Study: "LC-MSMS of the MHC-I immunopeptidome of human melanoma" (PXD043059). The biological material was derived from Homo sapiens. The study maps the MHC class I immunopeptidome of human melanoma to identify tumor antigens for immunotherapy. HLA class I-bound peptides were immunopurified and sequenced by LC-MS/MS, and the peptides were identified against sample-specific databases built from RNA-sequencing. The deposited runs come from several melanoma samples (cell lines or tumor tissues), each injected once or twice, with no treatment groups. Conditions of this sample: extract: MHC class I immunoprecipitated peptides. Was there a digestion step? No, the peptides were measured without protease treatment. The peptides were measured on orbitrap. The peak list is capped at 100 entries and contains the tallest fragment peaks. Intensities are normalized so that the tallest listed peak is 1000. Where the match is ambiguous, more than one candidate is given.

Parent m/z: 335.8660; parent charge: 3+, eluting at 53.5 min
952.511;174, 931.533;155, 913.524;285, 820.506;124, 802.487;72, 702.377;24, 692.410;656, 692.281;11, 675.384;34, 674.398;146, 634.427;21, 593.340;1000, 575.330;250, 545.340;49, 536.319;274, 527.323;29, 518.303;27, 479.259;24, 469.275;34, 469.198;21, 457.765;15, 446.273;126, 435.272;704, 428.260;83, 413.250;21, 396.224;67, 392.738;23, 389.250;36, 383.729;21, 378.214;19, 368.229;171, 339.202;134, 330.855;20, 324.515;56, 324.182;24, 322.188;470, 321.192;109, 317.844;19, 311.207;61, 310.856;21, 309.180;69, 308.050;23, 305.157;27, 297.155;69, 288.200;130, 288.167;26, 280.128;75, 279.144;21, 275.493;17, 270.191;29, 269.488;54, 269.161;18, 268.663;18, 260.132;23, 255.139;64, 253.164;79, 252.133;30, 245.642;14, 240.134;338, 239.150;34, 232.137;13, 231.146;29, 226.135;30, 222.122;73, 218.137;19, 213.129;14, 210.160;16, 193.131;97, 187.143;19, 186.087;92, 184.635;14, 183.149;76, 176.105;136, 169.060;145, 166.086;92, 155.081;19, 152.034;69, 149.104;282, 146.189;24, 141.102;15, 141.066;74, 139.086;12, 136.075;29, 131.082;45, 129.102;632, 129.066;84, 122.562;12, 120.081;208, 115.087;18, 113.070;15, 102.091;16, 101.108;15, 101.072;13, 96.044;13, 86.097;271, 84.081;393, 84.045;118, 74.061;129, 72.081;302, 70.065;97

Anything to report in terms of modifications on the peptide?
The answer is no.

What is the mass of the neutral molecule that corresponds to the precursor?
First m/z − 1.00728, then × 3: 1004.576 Da.

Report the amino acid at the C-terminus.
Phenylalanine (F).

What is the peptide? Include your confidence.
GQKVGTLRF (99%)

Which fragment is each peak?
[(72.081, "imm V"), (74.061, "imm T"), (84.045, "imm Q-17"), (84.081, "imm K-17"), (86.097, "imm L/I"), (101.072, "imm Q"), (101.108, "imm K"), (120.081, "imm F"), (166.086, "y1"), (169.060, "b2-17"), (186.087, "b2"), (218.137, "y3(2+)"), (268.663, "y4(2+)"), (270.191, "internal-LR"), (288.167, "y5-18(2+)"), (297.155, "b3-17"), (305.157, "y2-17"), (322.188, "y2"), (396.224, "b4-17"), (413.250, "b4"), (428.260, "internal-GTLR"), (435.272, "y3"), (536.319, "y4"), (575.330, "y5-18"), (593.340, "y5"), (674.398, "y6-18"), (675.384, "y6-17"), (692.410, "y6"), (802.487, "y7-18"), (820.506, "y7"), (931.533, "y8-17")]